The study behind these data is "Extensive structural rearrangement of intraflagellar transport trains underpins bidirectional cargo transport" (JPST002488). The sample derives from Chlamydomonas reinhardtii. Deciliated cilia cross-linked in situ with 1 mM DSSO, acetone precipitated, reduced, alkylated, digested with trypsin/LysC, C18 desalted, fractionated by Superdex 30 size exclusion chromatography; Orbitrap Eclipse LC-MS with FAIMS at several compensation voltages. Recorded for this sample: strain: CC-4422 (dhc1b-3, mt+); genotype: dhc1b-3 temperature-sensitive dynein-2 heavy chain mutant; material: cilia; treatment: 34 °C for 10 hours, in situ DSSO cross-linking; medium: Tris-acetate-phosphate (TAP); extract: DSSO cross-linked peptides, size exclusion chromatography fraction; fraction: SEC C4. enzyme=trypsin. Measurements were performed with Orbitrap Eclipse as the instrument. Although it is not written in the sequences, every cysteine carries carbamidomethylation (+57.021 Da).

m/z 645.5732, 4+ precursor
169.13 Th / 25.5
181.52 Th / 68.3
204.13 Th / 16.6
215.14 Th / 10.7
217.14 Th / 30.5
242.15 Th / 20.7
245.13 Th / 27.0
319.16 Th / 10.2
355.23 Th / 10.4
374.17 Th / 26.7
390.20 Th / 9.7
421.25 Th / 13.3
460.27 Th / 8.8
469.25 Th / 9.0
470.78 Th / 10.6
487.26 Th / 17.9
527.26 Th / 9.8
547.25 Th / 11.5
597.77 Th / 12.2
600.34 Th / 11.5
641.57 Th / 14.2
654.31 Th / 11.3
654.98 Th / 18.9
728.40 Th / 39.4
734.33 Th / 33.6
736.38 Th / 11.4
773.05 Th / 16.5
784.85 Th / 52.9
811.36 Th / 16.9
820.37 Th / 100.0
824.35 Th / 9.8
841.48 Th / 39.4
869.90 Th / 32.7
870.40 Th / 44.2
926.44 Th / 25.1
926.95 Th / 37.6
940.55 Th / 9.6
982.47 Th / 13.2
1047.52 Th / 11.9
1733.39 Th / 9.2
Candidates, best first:
- LMELLQLVATCLEQICHHADGK (confidence 99%)
Modifications: only the fixed ones | Calculated mass: 2578.2706 Da | Source protein: Radial spike protein 8 (RSP8, Q27YU6) | Location: 234-255
Annotation:
169.13 Th / 25.5 "none"
181.52 Th / 68.3 "none"
204.13 Th / 16.6 "y2"
215.14 Th / 10.7 "none"
217.14 Th / 30.5 "a2"
242.15 Th / 20.7 "internal-LQ"
245.13 Th / 27.0 "b2"
319.16 Th / 10.2 "y3"
355.23 Th / 10.4 "internal-LLQ"
374.17 Th / 26.7 "b3"
390.20 Th / 9.7 "y4"
421.25 Th / 13.3 "none"
460.27 Th / 8.8 "none"
469.25 Th / 9.0 "b4-H2O"
470.78 Th / 10.6 "none"
487.26 Th / 17.9 "b4"
527.26 Th / 9.8 "y5"
547.25 Th / 11.5 "y14^3"
597.77 Th / 12.2 "y10^2"
600.34 Th / 11.5 "b5"
641.57 Th / 14.2 "none"
654.31 Th / 11.3 "y11^2"
654.98 Th / 18.9 "none"
728.40 Th / 39.4 "b6"
734.33 Th / 33.6 "y12^2"
736.38 Th / 11.4 "none"
773.05 Th / 16.5 "none"
784.85 Th / 52.9 "y13^2"
811.36 Th / 16.9 "y14-H2O^2"
820.37 Th / 100.0 "y14^2"
824.35 Th / 9.8 "y7"
841.48 Th / 39.4 "b7"
869.90 Th / 32.7 "y15^2"
870.40 Th / 44.2 "y15^2 iso1"
926.44 Th / 25.1 "y16^2"
926.95 Th / 37.6 "y16^2 iso1"
940.55 Th / 9.6 "b8"
982.47 Th / 13.2 "none"
1047.52 Th / 11.9 "none"
1733.39 Th / 9.2 "none"